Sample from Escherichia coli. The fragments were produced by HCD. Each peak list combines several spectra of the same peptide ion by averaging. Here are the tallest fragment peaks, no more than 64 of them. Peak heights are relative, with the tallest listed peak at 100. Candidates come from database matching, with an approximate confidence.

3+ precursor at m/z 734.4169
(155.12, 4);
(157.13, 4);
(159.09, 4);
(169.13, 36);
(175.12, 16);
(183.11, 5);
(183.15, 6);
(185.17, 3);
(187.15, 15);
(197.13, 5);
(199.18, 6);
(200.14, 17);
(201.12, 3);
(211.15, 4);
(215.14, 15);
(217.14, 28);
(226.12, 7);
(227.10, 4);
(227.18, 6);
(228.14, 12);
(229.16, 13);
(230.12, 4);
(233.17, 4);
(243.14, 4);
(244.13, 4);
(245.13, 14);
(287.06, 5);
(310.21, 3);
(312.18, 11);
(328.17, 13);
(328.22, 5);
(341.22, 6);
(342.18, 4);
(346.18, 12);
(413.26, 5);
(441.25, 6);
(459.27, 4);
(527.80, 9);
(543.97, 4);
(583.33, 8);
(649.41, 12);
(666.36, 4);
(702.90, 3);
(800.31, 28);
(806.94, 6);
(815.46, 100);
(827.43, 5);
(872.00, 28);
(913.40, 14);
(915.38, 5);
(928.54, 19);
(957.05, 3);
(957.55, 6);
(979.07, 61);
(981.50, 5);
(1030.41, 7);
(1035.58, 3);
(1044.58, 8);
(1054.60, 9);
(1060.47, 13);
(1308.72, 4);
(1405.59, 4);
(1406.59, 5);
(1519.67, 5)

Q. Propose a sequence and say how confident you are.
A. LMTLLPQLLEREDFTLLR [99%]

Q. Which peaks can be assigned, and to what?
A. y1 175.12, y5 649.41, y11^2 702.90, y13^2 815.46, y14^2 872.00, y15^2 928.54, y16^2 979.07, y17^2 1044.58, b2 245.13, b3 346.18, b4 459.27, y13-NH3^2 806.94, y17-H2O^2 1035.58, b3-H2O 328.17, b4-H2O 441.25, a2 217.14, int(LP-CO) 183.15, int(TL-CO) 187.15, int(TL-H2O) 197.13, int(LL-CO) 199.18, int(LP) 211.15, int(TL) 215.14, int(PQ) 226.12, int(LL) 227.18, int(LE) 243.14, int(TLL-H2O) 310.21, int(TLL) 328.22